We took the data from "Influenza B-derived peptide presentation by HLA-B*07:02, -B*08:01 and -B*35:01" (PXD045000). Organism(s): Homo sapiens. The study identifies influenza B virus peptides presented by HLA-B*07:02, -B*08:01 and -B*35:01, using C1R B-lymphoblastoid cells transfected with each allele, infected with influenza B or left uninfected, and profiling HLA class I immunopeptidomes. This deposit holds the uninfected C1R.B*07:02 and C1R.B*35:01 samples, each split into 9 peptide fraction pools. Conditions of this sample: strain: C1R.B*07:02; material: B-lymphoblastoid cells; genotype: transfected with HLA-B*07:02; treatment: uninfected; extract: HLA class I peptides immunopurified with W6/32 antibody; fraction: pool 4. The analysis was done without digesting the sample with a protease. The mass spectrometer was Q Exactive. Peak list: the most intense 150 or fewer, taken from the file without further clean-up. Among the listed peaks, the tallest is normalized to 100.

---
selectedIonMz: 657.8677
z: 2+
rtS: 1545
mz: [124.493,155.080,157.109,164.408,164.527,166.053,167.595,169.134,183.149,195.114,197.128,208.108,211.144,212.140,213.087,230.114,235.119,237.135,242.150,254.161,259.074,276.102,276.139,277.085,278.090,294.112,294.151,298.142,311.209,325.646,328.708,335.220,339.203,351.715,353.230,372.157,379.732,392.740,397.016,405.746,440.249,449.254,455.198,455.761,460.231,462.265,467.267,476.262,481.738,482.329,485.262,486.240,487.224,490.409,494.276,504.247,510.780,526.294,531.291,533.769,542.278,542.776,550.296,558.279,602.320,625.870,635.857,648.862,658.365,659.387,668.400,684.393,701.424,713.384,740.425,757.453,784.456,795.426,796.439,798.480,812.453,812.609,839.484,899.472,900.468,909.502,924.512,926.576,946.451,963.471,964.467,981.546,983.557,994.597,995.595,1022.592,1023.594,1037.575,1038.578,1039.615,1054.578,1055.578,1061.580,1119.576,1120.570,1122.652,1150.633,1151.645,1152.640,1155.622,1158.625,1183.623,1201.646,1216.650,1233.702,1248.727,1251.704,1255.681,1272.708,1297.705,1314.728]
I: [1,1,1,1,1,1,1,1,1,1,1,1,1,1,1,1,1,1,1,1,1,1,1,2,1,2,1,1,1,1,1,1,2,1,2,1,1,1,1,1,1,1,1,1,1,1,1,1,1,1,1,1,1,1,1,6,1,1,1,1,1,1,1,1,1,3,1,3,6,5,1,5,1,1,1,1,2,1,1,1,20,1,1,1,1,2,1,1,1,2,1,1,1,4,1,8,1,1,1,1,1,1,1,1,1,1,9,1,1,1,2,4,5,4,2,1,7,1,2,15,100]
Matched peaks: y5 (558.279), y8 (924.512), y9 (1061.580), y9^2 (531.291), y10 (1158.625), b2 (254.161), b6 (757.453), b8 (983.557), b9 (1054.578), b10 (1183.623), b2-NH3 (237.135), b6-NH3 (740.425), b9-NH3 (1037.575), p-H2O^2 (648.862), p (1314.728), b9-NH3 M+1 (1038.578), b9 M+1 (1055.578)
Best candidate: RPHPLRPEAEL [85%]
Elemental formula: C58H95N19O16
Calculated monoisotopic mass: 1313.7204 Da
Explained intensity: 44%
Bonds covered: 7 of 10
Protein: BTB/POZ domain-containing protein KCTD17 (KCTD17, Q8N5Z5)
Residues: 264-274
Species: Homo sapiens
Precursor neutral mass: 1313.721 Da
Residues whose order the peaks leave open: P4-R6, P7-E8
Probable second peptide in the scan: VPRPPHQPLQM[Oxidation]/2 at m/z 658.35, with y1 (166.053), b2 (197.128), y2 (294.112), b3 (353.230), y4 (504.247), b6 (684.393), b7 (812.453), b8 (909.502), y8 (963.471), b9 (1022.592), y9 (1119.576)